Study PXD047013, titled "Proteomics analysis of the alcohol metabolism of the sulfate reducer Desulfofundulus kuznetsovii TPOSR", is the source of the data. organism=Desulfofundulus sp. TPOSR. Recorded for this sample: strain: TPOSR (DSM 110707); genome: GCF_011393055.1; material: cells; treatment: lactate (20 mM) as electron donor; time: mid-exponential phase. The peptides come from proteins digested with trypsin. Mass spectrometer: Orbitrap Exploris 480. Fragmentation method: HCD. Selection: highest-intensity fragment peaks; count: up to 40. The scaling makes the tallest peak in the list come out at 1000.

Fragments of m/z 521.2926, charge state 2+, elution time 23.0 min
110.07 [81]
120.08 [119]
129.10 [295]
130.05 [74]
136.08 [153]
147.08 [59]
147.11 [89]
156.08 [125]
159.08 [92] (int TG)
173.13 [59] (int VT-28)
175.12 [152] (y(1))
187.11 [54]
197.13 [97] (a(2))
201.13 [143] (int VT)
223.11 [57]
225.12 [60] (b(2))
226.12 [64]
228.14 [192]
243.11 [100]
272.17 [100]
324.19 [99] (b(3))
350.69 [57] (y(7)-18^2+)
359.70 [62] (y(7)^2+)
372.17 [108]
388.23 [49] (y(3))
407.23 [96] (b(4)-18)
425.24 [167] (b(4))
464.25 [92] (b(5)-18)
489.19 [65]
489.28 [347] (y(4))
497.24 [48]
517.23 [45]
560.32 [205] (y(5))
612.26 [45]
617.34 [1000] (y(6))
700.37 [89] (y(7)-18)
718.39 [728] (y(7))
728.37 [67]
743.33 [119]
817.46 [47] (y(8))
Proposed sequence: [-17.0265]-QIVTGATNVR (99%)
Modified residues: cyclisation to pyroglutamate on the N-terminus | Calculated mass: 1040.5615 Da | Precursor mass error: +8.8 ppm | Cleavages seen: 7 of 9 | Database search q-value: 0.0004 | Neutral mass: 1040.571 Da